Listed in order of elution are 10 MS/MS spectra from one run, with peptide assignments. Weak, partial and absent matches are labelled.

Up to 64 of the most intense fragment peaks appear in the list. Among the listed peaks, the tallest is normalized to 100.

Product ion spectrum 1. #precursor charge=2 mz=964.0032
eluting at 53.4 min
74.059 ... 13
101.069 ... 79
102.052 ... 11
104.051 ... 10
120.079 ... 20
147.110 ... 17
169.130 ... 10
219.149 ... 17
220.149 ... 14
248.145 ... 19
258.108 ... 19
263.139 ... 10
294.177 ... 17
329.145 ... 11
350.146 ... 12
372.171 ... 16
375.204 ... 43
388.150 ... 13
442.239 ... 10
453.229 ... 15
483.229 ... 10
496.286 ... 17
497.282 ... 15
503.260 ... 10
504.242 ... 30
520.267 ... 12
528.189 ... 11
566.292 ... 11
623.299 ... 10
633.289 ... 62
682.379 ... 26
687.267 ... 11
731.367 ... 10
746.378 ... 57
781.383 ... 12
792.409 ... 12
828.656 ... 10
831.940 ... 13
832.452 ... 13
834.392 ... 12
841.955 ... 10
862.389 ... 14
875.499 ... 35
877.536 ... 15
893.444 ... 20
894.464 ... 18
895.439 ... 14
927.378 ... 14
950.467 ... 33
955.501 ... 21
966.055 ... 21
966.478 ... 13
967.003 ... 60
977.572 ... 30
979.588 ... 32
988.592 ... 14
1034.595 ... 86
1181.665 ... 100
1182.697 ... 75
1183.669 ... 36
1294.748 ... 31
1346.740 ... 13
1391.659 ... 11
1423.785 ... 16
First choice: VFQEEIFGPVVSVTTFK (confidence 99%)
Explained intensity: 46%; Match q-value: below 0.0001; Protein's organism: Pseudomonas putida
Peak annotations: 120.079 [immonium F], 147.110 [y1], 219.149 [a2], 258.108 [int QE], 294.177 [y2], 375.204 [b3], 496.286 [y4], 504.242 [b4], 633.289 [b5], 682.379 [y6], 746.378 [b6], 831.940 [y15-H2O^2], 893.444 [b7], 950.467 [b8], 955.501 [p-NH3^2], 977.572 [y9], 1034.595 [y10], 1181.665 [y11], 1294.748 [y12], 1423.785 [y13]

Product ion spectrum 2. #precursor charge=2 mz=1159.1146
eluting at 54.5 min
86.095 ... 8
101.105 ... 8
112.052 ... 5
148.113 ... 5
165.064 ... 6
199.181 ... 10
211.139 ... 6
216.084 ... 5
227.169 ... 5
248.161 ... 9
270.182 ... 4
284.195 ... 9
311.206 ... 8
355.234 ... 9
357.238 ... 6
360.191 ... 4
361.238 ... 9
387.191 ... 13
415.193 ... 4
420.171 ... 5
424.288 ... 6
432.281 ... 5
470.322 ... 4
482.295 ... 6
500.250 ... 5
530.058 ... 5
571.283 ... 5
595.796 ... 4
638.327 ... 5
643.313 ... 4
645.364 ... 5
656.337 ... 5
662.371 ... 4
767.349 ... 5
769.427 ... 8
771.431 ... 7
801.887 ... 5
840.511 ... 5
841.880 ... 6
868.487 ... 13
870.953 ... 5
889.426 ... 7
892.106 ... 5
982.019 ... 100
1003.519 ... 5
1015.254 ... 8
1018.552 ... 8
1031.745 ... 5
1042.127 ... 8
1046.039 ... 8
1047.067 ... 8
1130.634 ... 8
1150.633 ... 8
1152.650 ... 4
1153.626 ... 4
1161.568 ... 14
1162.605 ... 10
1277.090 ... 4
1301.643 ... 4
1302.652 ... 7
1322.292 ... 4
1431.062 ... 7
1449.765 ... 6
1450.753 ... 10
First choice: LIGAPPGYVGFDQGGLLTEAITK (confidence 90%)
Explained intensity: 43%; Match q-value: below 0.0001; Protein's organism: Pseudomonas putida
Peak annotations: 86.095 [immonium L/I], 199.181 [a2], 248.161 [y2], 284.195 [b3], 355.234 [b4], 361.238 [y3], 432.281 [y4], 571.283 [int PPGYVG], 662.371 [y6], 769.427 [b8], 868.487 [b9], 982.019 [y19^2], 1046.039 [y21^2], 1130.634 [y11], 1150.633 [p-NH3^2], 1449.765 [y14]

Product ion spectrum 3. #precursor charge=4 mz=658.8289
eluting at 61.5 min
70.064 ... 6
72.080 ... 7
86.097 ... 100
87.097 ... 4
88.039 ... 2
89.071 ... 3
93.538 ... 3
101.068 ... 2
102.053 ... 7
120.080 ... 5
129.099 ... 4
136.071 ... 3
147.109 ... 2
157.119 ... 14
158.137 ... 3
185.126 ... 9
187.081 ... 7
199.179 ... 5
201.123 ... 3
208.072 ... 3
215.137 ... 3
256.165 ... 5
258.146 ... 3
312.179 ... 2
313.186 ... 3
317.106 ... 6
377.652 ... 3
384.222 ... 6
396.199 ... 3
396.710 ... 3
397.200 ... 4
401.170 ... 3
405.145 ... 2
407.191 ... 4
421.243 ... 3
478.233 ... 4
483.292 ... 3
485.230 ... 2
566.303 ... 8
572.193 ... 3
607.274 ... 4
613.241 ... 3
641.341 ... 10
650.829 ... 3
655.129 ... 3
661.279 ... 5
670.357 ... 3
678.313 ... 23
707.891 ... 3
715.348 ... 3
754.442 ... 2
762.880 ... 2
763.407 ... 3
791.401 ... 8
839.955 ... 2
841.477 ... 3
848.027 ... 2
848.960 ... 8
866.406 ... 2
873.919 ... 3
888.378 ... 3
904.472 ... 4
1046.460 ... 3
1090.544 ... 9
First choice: AIAQVGTISANSDNSIGEIIAEAMEK (confidence 99%)
Explained intensity: 58%; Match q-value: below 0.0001; Protein's organism: Pseudomonas putida
Peak annotations: 72.080 [immonium V], 86.097 [immonium L/I], 88.039 [immonium D], 185.126 [b2], 201.123 [int IS], 215.137 [int TI], 256.165 [b3], 258.146 [y2-H2O], 313.186 [int IAQ], 317.106 [int NSD], 384.222 [b4], 396.199 [y7^2], 407.191 [y3], 478.233 [y4], 483.292 [b5], 607.274 [y5], 661.279 [y6-NH3], 678.313 [y6], 754.442 [b8], 791.401 [y7], 841.477 [b9], 904.472 [y8], 1090.544 [y10]

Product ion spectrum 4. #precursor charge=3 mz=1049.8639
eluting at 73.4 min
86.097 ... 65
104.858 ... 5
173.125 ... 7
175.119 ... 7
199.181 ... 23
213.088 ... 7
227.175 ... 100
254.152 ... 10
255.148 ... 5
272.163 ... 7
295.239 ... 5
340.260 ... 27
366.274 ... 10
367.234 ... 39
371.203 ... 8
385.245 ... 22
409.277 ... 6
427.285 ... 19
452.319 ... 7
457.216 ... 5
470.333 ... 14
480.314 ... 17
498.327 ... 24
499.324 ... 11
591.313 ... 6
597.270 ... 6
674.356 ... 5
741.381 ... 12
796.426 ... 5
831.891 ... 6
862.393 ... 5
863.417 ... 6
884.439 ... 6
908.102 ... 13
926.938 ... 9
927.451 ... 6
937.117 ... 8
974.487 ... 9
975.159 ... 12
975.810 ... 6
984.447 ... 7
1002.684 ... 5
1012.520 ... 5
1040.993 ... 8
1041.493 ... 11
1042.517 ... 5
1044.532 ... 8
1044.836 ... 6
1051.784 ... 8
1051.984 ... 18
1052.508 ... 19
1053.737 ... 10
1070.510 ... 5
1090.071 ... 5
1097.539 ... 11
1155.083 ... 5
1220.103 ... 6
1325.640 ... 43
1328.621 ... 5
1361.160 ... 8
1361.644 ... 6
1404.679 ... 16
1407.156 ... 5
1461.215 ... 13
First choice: LLLSAPDMLLLDEPTNHLDADSVAWLER (confidence 90%)
Explained intensity: 57%; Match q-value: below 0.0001; Protein's organism: Pseudomonas putida
Peak annotations: 86.097 [immonium L/I], 175.119 [y1], 199.181 [a2], 213.088 [int PD], 227.175 [b2], 340.260 [b3], 385.245 [int LLSA], 409.277 [b4-H2O], 427.285 [b4], 470.333 [a5], 480.314 [b5-H2O], 498.327 [b5], 674.356 [y5], 926.938 [y16^2], 984.447 [y17^2], 1040.993 [y18^2], 1041.493 [y18^2 iso1], 1097.539 [y19^2], 1325.640 [y23^2], 1361.160 [y24^2], 1404.679 [y25^2], 1461.215 [y26^2]

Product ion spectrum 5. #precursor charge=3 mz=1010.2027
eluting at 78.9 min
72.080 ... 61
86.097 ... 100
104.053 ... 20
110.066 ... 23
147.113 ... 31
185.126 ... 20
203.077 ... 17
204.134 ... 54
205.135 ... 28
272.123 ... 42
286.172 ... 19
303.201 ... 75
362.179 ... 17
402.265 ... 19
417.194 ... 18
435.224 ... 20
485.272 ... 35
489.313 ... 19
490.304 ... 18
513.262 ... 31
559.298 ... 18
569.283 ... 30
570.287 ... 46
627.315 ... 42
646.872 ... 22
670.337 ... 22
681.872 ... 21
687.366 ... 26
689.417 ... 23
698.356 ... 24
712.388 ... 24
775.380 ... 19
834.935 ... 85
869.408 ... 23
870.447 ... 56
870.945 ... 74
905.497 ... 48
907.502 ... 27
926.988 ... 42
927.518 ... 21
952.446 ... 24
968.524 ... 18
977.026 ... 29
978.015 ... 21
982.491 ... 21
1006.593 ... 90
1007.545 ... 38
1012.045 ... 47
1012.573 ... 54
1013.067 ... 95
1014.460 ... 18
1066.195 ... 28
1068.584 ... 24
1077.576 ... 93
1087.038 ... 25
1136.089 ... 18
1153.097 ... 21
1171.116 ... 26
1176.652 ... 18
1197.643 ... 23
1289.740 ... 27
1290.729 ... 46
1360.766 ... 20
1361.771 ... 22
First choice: DGVLGAGGAGNLTLGSTNIALVATDTLSSVVGK (confidence 99%)
Explained intensity: 40%; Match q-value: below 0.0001; Protein's organism: Pseudomonas putida
Peak annotations: 72.080 [immonium V], 86.097 [immonium L/I], 147.113 [y1], 204.134 [y2], 272.123 [b3], 286.172 [y3-NH3], 303.201 [y3], 402.265 [y4], 417.194 [int DTLS], 485.272 [a6], 513.262 [b6], 570.287 [b7], 627.315 [b8], 689.417 [y7], 698.356 [b9], 869.408 [b11], 905.497 [y9], 982.491 [b12], 1077.576 [y11], 1176.652 [y12], 1289.740 [y13], 1360.766 [y14], 1361.771 [y14 iso1]

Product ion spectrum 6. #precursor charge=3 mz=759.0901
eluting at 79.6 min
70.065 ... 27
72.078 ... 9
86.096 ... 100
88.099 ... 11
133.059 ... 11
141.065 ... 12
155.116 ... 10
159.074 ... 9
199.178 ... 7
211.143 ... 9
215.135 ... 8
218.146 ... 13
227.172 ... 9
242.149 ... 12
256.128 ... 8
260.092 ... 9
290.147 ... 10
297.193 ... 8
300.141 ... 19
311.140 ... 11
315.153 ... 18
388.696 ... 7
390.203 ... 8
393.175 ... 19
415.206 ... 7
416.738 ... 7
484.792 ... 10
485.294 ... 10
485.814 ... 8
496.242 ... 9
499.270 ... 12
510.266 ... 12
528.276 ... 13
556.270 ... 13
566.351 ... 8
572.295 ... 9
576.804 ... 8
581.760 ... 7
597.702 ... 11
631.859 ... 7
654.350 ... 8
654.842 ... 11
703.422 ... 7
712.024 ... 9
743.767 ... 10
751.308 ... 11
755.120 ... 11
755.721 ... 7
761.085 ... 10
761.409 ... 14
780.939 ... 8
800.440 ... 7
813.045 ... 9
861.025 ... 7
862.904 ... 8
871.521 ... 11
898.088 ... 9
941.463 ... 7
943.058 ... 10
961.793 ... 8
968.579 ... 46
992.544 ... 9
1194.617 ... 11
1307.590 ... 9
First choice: DAIGAGAGSLGPLNLPLEIIIDR (confidence 90%)
Explained intensity: 37%; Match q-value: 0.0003; Protein's organism: Pseudomonas putida
Peak annotations: 70.065 [immonium P], 86.096 [immonium L/I], 159.074 [a2], 242.149 [int AIG], 290.147 [y2], 484.792 [y8^2], 485.294 [y8^2 iso1], 528.276 [a7], 556.270 [b7], 566.351 [int PLEII], 703.422 [y12^2], 871.521 [y7], 968.579 [y8], 1194.617 [b14]

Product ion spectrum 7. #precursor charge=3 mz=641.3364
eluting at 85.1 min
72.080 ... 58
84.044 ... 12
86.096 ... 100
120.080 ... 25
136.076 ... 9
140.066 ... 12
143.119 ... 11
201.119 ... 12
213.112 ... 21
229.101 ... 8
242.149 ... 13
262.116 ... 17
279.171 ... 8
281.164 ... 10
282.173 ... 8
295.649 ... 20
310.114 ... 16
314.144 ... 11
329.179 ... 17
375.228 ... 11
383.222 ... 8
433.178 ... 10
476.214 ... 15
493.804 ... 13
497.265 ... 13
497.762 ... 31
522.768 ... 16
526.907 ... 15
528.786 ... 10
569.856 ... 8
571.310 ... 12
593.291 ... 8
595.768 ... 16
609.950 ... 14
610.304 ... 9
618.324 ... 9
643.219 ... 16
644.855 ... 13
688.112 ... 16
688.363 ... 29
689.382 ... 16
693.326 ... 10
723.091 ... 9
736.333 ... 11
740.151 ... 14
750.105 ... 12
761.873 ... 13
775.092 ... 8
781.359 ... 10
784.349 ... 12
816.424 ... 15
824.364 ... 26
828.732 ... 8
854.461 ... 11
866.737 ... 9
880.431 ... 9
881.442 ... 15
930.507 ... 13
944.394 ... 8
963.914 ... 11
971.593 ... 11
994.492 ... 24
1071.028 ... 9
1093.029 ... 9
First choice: AHPDVFNVLLQVLEDGR (confidence 90%)
Explained intensity: 29%; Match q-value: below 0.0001; Protein's organism: Pseudomonas putida
Peak annotations: 72.080 [immonium V], 84.044 [immonium E-H2O], 86.096 [immonium L/I], 120.080 [immonium F], 476.214 [y4], 497.265 [b9^2], 688.363 [y6], 781.359 [b7], 816.424 [y7], 880.431 [b8]

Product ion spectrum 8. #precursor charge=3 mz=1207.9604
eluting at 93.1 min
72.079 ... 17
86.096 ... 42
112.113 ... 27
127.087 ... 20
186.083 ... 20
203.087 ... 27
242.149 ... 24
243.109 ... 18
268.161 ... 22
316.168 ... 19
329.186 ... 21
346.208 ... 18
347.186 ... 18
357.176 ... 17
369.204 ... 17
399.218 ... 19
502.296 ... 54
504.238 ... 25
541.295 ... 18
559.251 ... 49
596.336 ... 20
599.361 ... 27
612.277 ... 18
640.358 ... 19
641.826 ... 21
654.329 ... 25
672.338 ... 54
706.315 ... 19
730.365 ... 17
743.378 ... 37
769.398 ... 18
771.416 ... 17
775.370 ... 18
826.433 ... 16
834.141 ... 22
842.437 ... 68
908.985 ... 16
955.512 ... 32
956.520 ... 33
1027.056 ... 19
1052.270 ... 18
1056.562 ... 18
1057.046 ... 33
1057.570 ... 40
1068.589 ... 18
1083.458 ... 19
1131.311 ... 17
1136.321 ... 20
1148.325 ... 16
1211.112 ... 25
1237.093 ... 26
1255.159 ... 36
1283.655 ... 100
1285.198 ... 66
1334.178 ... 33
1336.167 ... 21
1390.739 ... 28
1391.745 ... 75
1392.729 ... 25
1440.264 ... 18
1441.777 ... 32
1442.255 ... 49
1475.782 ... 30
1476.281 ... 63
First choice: AMLQDIAVLTGGQVISEEIGLSLETATLEHLGNAK (confidence 90%)
Explained intensity: 45%; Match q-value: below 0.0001; Protein's organism: Pseudomonas putida
Peak annotations: 72.079 [immonium V], 86.096 [immonium L/I], 203.087 [b2], 243.109 [int GGQ], 316.168 [b3], 357.176 [int LQD], 502.296 [y5], 559.251 [b5], 654.329 [b6-H2O], 672.338 [b6], 743.378 [b7], 842.437 [b8], 955.512 [b9], 956.520 [b9 iso1], 1056.562 [b10], 1255.159 [y24^2], 1283.655 [y12], 1334.178 [y26^2], 1390.739 [y27^2], 1440.264 [y28^2], 1475.782 [y29^2], 1476.281 [y29^2 iso1]

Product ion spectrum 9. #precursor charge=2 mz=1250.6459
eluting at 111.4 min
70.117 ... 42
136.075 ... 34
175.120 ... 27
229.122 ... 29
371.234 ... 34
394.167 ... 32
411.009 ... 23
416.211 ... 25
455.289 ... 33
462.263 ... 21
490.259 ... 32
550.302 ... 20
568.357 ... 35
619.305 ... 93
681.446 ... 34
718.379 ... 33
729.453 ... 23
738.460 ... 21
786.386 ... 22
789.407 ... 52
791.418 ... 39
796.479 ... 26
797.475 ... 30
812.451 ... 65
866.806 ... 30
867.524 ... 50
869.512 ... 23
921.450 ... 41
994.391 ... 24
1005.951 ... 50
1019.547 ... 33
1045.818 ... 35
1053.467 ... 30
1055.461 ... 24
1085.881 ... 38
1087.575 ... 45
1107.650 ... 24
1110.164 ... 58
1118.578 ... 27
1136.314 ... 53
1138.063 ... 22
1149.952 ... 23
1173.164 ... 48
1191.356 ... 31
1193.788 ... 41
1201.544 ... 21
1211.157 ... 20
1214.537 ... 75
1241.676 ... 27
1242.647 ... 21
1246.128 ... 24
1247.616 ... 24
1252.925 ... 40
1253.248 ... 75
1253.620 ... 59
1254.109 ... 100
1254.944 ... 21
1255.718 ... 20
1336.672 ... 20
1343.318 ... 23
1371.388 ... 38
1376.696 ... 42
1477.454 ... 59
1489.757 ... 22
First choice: LILDLLDAGSLEEVVMAVEDSLR (confidence 90%)
Explained intensity: 23%; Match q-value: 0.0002; Protein's organism: Pseudomonas putida
Peak annotations: 175.120 [y1], 455.289 [b4], 490.259 [y4], 619.305 [y5], 681.446 [b6], 718.379 [y6], 789.407 [y7], 796.479 [b7], 867.524 [b8], 1118.578 [y10], 1241.676 [p-H2O^2], 1247.616 [y11], 1376.696 [y12], 1489.757 [y13]

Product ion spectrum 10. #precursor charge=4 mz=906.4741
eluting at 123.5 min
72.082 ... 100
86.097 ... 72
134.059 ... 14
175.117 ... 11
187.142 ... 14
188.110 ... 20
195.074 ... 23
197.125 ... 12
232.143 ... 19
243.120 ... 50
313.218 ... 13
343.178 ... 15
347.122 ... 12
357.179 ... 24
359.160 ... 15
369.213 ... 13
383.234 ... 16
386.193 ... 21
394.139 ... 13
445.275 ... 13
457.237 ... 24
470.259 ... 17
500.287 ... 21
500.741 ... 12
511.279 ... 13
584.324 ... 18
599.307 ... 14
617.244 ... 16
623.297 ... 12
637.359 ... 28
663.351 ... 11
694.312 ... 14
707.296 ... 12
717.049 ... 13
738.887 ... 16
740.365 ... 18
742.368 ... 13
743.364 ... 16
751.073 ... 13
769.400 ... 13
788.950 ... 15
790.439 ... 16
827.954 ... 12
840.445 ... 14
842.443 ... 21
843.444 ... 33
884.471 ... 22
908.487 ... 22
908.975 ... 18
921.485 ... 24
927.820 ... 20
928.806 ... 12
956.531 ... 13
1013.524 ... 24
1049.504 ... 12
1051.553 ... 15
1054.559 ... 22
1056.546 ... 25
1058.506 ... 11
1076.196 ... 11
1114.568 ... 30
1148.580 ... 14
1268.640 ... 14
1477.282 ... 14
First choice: ERGITLLESVPSLLQVM(ox)LDELEQLGSPGQELGR (confidence 70%); else ERGITLLESVPSLLQVMLDELEQLGSP(ox)GQELGR (confidence 15%); else ERGITLLESVP(ox)SLLQVMLDELEQLGSPGQELGR (confidence 5%)
Same sequence; the site is what is uncertain.
Protein's organism: Pseudomonas putida
Peak annotations (top candidate): 72.082 [immonium V], 86.097 [immonium L/I], 175.117 [y1], 232.143 [y2], 343.178 [b3], 383.234 [b7-H2O^2], 457.237 [y4-NH3], 500.287 [b9^2], 584.324 [y5-H2O], 843.444 [y8], 1013.524 [y10], 1049.504 [y19-NH3^2], 1114.568 [y20^2], 1477.282 [y27^2]

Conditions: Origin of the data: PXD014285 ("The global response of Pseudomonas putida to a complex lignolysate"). Organism of origin: Pseudomonas putida KT2440. Pseudomonas putida KT2440 was grown on a lignin-derived liquor from sorghum biomass (BCD liquor) and on a model aromatic compound to compare global protein responses. Proteomics of cell pellets was compared across culture conditions and growth times. Recorded for this sample: strain: KT2440; material: cell pellet; time: 10 hours. The digesting enzyme was trypsin. The measurements were made on 6550 iFunnel Q-TOF LC/MS.